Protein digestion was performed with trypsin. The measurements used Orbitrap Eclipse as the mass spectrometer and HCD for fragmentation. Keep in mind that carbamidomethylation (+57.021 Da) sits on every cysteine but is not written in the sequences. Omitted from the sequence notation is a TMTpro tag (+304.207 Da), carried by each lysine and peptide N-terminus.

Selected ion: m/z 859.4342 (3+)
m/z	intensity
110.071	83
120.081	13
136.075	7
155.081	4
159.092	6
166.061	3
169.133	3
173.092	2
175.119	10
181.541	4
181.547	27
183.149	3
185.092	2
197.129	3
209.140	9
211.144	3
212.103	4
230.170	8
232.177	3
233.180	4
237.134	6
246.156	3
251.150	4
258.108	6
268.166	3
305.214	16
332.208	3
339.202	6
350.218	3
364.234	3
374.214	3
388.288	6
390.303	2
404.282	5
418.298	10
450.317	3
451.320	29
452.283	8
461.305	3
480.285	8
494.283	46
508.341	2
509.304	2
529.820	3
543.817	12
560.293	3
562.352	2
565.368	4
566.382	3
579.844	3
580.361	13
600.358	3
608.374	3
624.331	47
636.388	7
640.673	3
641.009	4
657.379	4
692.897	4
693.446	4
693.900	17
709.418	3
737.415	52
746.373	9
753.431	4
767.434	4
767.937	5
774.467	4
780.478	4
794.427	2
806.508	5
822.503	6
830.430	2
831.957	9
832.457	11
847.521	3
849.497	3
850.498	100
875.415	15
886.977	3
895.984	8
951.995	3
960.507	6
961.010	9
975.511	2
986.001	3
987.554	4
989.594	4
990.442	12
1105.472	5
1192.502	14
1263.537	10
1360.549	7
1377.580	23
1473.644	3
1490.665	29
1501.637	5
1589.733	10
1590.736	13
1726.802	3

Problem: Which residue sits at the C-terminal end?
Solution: Arginine (R)

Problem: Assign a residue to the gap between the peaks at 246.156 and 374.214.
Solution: Spacing 128.058 -> glutamine (Q), residue mass 128.059.

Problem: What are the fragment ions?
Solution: 110.071 [imm. H], 120.081 [imm. F], 159.092 [imm. W], 175.119 [y1], 209.140 [int(HV-CO)], 237.134 [int(HV)], 246.156 [y2], 251.150 [int(LH)], 305.214 [tag ion], 350.218 [int(LHV)], 364.234 [int(ILH)], 374.214 [y3], 452.283 [b1], 494.283 [b6^2], 509.304 [b2], 543.817 [b7^2], 560.293 [y4], 600.358 [b8^2], 624.331 [b3], 657.379 [b9^2], 692.897 [b10^2], 709.418 [a4], 737.415 [b4], 746.373 [y5], 822.503 [a5], 850.498 [b5], 875.415 [y6], 987.554 [b6], 990.442 [y7], 1105.472 [y8], 1192.502 [y9], 1263.537 [y10], 1360.549 [y11-NH3], 1377.580 [y11], 1473.644 [y12-NH3], 1490.665 [y12], 1589.733 [y13], 1590.736 [y13 iso1], 1726.802 [y14]

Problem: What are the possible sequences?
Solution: FGDILHVINASDDEWWQAR
Estimated probability: 0.99
Alternative assignments: none

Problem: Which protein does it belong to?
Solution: Disks large homolog 1 (Dlg1, Q811D0), residues 609 to 627.

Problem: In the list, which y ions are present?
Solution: y1, y2, y3, y4, y5, y6, y7, y8, y9, y10, y11, y12, y13 and y14.